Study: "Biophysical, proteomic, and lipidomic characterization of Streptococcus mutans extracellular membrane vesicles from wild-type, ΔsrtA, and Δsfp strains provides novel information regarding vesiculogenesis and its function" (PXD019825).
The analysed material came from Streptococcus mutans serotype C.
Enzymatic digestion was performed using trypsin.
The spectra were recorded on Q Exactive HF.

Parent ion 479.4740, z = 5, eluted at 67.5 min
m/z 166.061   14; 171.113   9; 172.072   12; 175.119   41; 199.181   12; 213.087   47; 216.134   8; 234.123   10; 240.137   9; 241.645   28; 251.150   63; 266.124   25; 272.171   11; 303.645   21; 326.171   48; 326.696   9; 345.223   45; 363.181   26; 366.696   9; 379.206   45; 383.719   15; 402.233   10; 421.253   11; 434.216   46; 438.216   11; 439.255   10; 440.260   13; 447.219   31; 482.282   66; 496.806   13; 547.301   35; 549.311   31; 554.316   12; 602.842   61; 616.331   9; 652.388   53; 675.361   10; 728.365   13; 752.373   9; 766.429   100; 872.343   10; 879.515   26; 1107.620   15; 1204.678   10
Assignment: GLIHQPNTSKLPDLINGIHAVR
P(correct): 0.99
Molecular formula: C106H177N33O30 | Monoisotopic mass: 2392.3339 Da | Explained intensity: 74% | Bond coverage: 12 of 21 | Order not fixed by the main ion series: G1-L2, I3-H4, P6-L11, G17-I18, A20-V21
Fragment annotation:
175.119 → y1
345.223 → y3
482.282 → y4
241.645 → y4^2
652.388 → y6
326.696 → y6^2
766.429 → y7
383.719 → y7^2
879.515 → y8
440.260 → y8^2
496.806 → y9^2
1107.620 → y10
554.316 → y10^2
1204.678 → y11
602.842 → y11^2
402.233 → y11^3
171.113 → b2
421.253 → b4
549.311 → b5
172.072 → int(NG)
213.087 → int(PD)
216.134 → int(SK)
251.150 → int(IH)
266.124 → int(HQ)
326.171 → int(LPD)
379.206 → int(IHQ)
439.255 → int(LPDL)